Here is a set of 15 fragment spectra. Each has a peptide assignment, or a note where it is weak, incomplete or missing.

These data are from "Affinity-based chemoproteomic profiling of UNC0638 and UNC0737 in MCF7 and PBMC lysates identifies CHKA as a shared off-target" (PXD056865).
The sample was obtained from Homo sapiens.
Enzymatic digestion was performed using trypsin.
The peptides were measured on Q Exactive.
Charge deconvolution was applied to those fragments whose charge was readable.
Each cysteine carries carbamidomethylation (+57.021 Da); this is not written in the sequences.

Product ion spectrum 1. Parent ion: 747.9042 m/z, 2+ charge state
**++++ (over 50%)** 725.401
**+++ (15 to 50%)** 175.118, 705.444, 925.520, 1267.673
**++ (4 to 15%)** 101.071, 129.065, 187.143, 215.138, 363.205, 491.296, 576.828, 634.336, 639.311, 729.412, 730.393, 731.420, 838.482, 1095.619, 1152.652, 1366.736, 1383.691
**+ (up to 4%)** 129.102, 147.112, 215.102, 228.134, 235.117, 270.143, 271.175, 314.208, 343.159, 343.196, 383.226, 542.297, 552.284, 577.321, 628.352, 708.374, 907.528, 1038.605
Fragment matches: a2+ at 101.071; b2+ at 129.065; y1+ at 175.118; int VD at 215.102; b3+ at 228.134; int PH at 235.117; int LSI at 314.208; b4+ at 343.159; y4+ at 491.296; b7-H2O+ at 552.284; y11++ at 576.828; y5+ at 628.352; y12++ at 634.336; b8-H2O+ at 639.311; y6-NH3+ at 708.374; y6+ at 725.401; y7+ at 838.482; y8+ at 925.520; y9+ at 1038.605; y10+ at 1095.619; y11+ at 1152.652; y12+ at 1267.673; y13+ at 1366.736
Top hit: GAVDGGLSIPHSTKR
Reliability: 0.99
Chemical formula: C63H107N21O21
Species: Homo sapiens
Observed mass: 1493.794 Da

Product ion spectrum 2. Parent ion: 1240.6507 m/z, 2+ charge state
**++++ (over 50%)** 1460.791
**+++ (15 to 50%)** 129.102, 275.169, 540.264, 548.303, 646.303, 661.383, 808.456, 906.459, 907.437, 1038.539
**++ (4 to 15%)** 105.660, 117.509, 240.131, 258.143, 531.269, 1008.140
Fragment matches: y1-H2O+ at 129.102; y2-NH3+ at 258.143; y2+ at 275.169; b5+ at 531.269; int PDVLD at 540.264; y5+ at 548.303; b6+ at 646.303; y6+ at 661.383; y7+ at 808.456; b8+ at 906.459; y13+ at 1460.791
Top hit: TATKEDFLNPDVLDIFISSVQK
Reliability: 0.90
Chemical formula: C112H178N26O37
Species: Homo sapiens
Observed mass: 2479.287 Da

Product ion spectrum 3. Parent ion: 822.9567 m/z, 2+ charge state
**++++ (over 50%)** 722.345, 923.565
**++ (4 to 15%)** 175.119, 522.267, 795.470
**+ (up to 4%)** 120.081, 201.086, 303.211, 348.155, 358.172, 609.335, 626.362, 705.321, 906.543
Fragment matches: y1+ at 175.119; b6-NH3+ at 705.321; b6+ at 722.345; y8-NH3+ at 906.543; y8+ at 923.565
Top hit: LRSDSYISQLPLPR
Reliability: 0.60
Alternative assignments: something unlisted, probability 0.40
Observed mass: 1643.899 Da

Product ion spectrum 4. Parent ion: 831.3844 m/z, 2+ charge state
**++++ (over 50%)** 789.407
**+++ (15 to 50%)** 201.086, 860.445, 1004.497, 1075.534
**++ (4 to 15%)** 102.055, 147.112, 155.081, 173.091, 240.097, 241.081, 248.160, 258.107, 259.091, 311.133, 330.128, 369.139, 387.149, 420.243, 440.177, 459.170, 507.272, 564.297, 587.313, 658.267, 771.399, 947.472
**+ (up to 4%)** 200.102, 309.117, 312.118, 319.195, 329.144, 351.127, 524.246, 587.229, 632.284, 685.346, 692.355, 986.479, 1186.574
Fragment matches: imm E at 102.055; y1+ at 147.112; int PG at 155.081; a2+ at 173.091; int QA at 200.102; b2+ at 201.086; int EQ-H2O at 240.097; int EE-H2O at 241.081; y2+ at 248.160; int EQ at 258.107; int EE at 259.091; int EQA-H2O at 311.133; b3-H2O+ at 312.118; y3+ at 319.195; int EQA at 329.144; b3+ at 330.128; int EEQ-H2O at 369.139; int EEQ at 387.149; y4+ at 420.243; b4+ at 459.170; y5+ at 507.272; y6+ at 564.297; b5+ at 587.229; b6+ at 658.267; y8+ at 692.355; y9-H2O+ at 771.399; y9+ at 789.407; y10+ at 860.445; y11+ at 947.472; y12-H2O+ at 986.479; y12+ at 1004.497; y13+ at 1075.534; y14-NH3+ at 1186.574
Top hit: AEEEQAGSAPGAGSTATK
Reliability: 0.99
Chemical formula: C66H108N20O30
Species: Homo sapiens
Observed mass: 1660.754 Da

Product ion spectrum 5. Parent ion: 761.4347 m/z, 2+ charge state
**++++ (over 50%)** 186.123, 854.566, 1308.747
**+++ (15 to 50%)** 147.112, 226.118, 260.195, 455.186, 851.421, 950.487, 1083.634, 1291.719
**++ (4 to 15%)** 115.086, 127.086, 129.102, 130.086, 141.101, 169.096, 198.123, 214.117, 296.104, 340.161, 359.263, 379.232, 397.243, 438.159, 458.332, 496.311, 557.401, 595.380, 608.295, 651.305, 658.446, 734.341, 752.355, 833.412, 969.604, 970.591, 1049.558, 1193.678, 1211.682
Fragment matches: y1-H2O+ at 129.102; y1-NH3+ at 130.086; y1+ at 147.112; a2+ at 186.123; int PQ-CO at 198.123; b2+ at 214.117; int PQ at 226.118; y2+ at 260.195; int PQN at 340.161; y3+ at 359.263; int PVTV at 397.243; int PQND at 455.186; y4+ at 458.332; int PVTVV at 496.311; y5+ at 557.401; int PVTVVV at 595.380; int PQNDPV at 651.305; y6+ at 658.446; y8+ at 854.566; y10+ at 1083.634; y11-H2O+ at 1193.678; y11+ at 1211.682; y12-NH3+ at 1291.719; y12+ at 1308.747
Top hit: NVPQNDPVTVVVLK
Reliability: 0.99
Chemical formula: C68H116N18O21
Species: Homo sapiens
Observed mass: 1520.855 Da

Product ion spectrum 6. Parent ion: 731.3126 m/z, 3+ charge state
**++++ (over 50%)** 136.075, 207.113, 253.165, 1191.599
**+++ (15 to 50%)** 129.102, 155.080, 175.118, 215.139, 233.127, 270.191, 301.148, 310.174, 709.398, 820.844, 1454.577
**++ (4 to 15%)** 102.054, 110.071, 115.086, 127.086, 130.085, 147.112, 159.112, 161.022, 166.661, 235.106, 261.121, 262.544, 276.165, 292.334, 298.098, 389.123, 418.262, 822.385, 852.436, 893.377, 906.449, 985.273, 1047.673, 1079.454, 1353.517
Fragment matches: imm E at 102.054; imm H at 110.071; y1-H2O+ at 129.102; y1-NH3+ at 130.085; imm Y at 136.075; y1+ at 147.112; a2+ at 207.113; b2+ at 235.106; y2+ at 310.174; y14++ at 820.844; y15-H2O++ at 893.377; y9+ at 1079.454; y11+ at 1353.517; y12+ at 1454.577
Top hit: AYGPYSVTNCGEHDTTEYK
Reliability: 0.90
Chemical formula: C94H134N24O35S
Species: Homo sapiens
Observed mass: 2190.916 Da

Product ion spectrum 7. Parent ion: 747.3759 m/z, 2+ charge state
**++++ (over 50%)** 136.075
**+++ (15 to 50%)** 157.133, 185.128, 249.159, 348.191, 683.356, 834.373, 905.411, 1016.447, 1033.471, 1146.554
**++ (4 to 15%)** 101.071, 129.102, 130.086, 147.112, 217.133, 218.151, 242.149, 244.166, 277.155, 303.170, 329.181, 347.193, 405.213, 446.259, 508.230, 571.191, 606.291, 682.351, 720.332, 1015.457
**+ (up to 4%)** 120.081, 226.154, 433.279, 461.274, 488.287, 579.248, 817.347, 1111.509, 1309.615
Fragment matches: imm Q at 101.071; y1-H2O+ at 129.102; y1-NH3+ at 130.086; imm Y at 136.075; y1+ at 147.112; a2+ at 157.133; b2+ at 185.128; y2+ at 218.151; int IQ at 242.149; int LY-CO at 249.159; int LY at 277.155; y3-H2O+ at 329.181; y3+ at 347.193; b3+ at 348.191; int YIQ at 405.213; a4+ at 433.279; y4+ at 446.259; b4+ at 461.274; y9-H2O++ at 508.230; y5+ at 606.291; y6+ at 720.332; y7-NH3+ at 817.347; y7+ at 834.373; y8+ at 905.411; y9-H2O+ at 1015.457; y9-NH3+ at 1016.447; y9+ at 1033.471; y10+ at 1146.554; y11+ at 1309.615
Top hit: ALYIQANNCVEAK
Reliability: 0.99
Chemical formula: C64H104N18O21S
Species: Homo sapiens
Observed mass: 1492.737 Da

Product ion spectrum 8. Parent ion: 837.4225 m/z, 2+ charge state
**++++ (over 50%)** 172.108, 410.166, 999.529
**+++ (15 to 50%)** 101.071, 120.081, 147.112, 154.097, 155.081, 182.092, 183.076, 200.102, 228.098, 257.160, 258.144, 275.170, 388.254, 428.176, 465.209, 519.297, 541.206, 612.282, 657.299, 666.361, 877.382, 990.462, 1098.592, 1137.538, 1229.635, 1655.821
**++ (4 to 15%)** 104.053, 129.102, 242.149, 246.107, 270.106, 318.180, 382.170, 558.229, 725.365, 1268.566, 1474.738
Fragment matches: a1+ at 101.071; imm M at 104.053; imm F at 120.081; y1-H2O+ at 129.102; y1+ at 147.112; a2+ at 172.108; b2-H2O+ at 182.092; b2-NH3+ at 183.076; b2+ at 200.102; int SGT-H2O at 228.098; int LQ at 242.149; int SGT at 246.107; y2-H2O+ at 257.160; y2-NH3+ at 258.144; b3-NH3+ at 270.106; y2+ at 275.170; int GLF at 318.180; y3+ at 388.254; b5-NH3+ at 428.176; y4+ at 519.297; b6-H2O+ at 558.229; b7-H2O+ at 657.299; y5+ at 666.361; b9-H2O+ at 877.382; b10-H2O+ at 990.462; y8+ at 999.529; y9+ at 1098.592; b11-H2O+ at 1137.538; y10+ at 1229.635; b12-H2O+ at 1268.566; y13+ at 1474.738
Top hit: QASGTMVYGLFMLQK
Reliability: 0.99
Chemical formula: C75H120N18O21S2
Species: Homo sapiens
Observed mass: 1672.830 Da

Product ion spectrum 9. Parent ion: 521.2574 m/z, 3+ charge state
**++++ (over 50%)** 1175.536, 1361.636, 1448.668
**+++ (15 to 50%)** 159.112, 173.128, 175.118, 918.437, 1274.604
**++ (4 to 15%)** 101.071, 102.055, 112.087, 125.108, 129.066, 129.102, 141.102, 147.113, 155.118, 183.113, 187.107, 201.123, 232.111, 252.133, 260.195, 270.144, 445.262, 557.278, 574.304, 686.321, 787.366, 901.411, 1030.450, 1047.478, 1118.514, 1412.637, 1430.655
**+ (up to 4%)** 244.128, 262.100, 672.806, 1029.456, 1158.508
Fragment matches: y1-H2O+ at 129.102; y1+ at 147.113; a2+ at 173.128; b2-H2O+ at 183.113; b2+ at 201.123; y4-NH3++ at 244.128; b3-H2O+ at 270.144; y11-NH3++ at 672.806; y10+ at 1274.604; y11+ at 1361.636; y12-H2O+ at 1430.655; y12+ at 1448.668
Top hit: ISSPYYPSYYPPK
Reliability: 0.90
Chemical formula: C77H104N14O21
Species: Homo sapiens
Observed mass: 1560.750 Da

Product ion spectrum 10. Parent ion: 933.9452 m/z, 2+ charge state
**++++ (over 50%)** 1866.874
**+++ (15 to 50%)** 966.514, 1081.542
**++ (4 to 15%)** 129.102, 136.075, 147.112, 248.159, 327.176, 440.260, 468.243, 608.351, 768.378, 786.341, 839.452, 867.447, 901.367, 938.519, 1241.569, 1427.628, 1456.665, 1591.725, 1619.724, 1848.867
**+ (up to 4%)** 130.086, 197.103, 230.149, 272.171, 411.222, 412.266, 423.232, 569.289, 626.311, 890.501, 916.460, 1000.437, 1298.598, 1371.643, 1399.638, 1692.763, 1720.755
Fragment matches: y1-H2O+ at 129.102; y1-NH3+ at 130.086; imm Y at 136.075; y1+ at 147.112; y2-H2O+ at 230.149; y2+ at 248.159; b3+ at 327.176; y3+ at 411.222; a4+ at 412.266; b4-NH3+ at 423.232; b4+ at 440.260; y4+ at 468.243; y5+ at 569.289; b6+ at 608.351; y6+ at 626.311; b7+ at 768.378; y7+ at 786.341; a8+ at 839.452; b8+ at 867.447; y8+ at 901.367; a9+ at 938.519; b9+ at 966.514; y9+ at 1000.437; b10+ at 1081.542; b11+ at 1241.569; b12+ at 1298.598; a13+ at 1371.643; b13+ at 1399.638; y13+ at 1427.628; b14+ at 1456.665; a15+ at 1591.725; b15+ at 1619.724; b16+ at 1720.755; parent+ at 1866.874
Top hit: (+42.01)-AGRLPACVVDCGTGYTK
Reliability: 0.99
Chemical formula: C78H127N23O26S2
Species: Homo sapiens
Observed mass: 1865.876 Da

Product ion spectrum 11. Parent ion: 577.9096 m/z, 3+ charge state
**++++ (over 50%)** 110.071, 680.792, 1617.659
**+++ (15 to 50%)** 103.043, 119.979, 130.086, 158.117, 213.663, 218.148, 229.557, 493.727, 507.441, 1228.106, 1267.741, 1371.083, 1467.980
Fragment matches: imm H at 110.071; y1-NH3+ at 130.086; y2+ at 218.148; y8++ at 493.727; y12++ at 680.792; y14+ at 1617.659
Top hit: NPCTDGTHDCNKNAK
Reliability: 0.90
Chemical formula: C66H106N24O27S2
Species: Homo sapiens
Observed mass: 1730.707 Da

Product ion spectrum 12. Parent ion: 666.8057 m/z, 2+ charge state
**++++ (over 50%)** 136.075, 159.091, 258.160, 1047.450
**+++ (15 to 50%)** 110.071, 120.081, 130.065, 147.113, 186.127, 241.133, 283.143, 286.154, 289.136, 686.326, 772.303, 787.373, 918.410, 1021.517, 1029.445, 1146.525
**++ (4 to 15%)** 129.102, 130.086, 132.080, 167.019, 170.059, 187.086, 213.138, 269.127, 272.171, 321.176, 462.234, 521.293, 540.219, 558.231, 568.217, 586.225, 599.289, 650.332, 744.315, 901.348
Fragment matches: imm H at 110.071; y1-H2O+ at 129.102; y1-NH3+ at 130.086; y1+ at 147.113; imm W at 159.091; a2+ at 258.160; b2+ at 286.154; y3+ at 462.234; int SHWE at 540.219; y4+ at 599.289; y5+ at 686.326; y6+ at 787.373; y7+ at 918.410; y8-H2O+ at 1029.445; y8+ at 1047.450; y9+ at 1146.525
Top hit: WVEMTSHWEK
Reliability: 0.99
Chemical formula: C61H85N15O17S
Species: Homo sapiens
Observed mass: 1331.597 Da

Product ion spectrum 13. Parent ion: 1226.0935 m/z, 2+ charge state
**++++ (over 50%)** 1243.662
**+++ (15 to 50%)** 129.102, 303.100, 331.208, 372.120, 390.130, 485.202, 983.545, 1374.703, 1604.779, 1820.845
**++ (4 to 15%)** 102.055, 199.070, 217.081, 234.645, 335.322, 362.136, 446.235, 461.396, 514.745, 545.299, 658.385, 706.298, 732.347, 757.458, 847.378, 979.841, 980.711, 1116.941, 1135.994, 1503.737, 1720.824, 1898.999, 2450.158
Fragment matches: imm E at 102.055; int ES-H2O at 199.070; int ES at 217.081; b2+ at 303.100; y3+ at 331.208; a3+ at 362.136; b3-H2O+ at 372.120; b3+ at 390.130; y4+ at 446.235; b4-H2O+ at 485.202; y5+ at 545.299; y6+ at 658.385; b6+ at 732.347; y7+ at 757.458; b7+ at 847.378; y9+ at 983.545; y11+ at 1243.662; y12+ at 1374.703; y13+ at 1503.737; y14+ at 1604.779; y16+ at 1820.845
Top hit: (+42.01)-MESLKTDTEMPYPEVIVDVGR
Reliability: 0.99
Chemical formula: C106H171N25O37S2
Species: Homo sapiens
Observed mass: 2450.172 Da

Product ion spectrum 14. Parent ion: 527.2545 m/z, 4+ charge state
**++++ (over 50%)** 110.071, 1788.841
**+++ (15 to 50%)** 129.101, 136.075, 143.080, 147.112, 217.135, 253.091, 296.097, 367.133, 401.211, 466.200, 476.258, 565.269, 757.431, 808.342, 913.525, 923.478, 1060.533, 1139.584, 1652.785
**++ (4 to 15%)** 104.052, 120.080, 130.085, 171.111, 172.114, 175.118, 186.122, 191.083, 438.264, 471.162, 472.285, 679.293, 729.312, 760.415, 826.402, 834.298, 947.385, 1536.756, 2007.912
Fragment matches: imm M at 104.052; imm H at 110.071; y1-H2O+ at 129.101; y1-NH3+ at 130.085; imm Y at 136.075; y1+ at 147.112; int HD at 253.091; int SMHD at 471.162; y6+ at 760.415; y13++ at 826.402; y7+ at 923.478; y8+ at 1060.533; y12+ at 1536.756; y14+ at 1788.841
Top hit: VSMHDYEALHYDKEQLK
Reliability: 0.90
Chemical formula: C93H140N24O30S
Species: Homo sapiens
Observed mass: 2104.989 Da

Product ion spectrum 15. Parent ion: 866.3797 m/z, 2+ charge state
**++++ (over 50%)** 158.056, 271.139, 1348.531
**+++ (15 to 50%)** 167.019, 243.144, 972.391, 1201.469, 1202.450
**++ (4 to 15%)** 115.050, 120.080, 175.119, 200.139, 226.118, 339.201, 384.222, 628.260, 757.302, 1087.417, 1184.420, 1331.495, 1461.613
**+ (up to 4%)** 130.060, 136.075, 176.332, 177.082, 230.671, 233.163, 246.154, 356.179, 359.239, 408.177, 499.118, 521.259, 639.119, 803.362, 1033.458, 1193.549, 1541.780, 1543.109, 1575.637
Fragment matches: imm F at 120.080; a3+ at 243.144; b3+ at 271.139; b4+ at 384.222; y10+ at 1201.469; y11-NH3+ at 1331.495; y11+ at 1348.531; y12+ at 1461.613
Top hit: VGNIFM(+15.99)TSGCNLDCK
Reliability: 0.90
Chemical formula: C70H114N20O25S3
Species: Homo sapiens
Observed mass: 1730.745 Da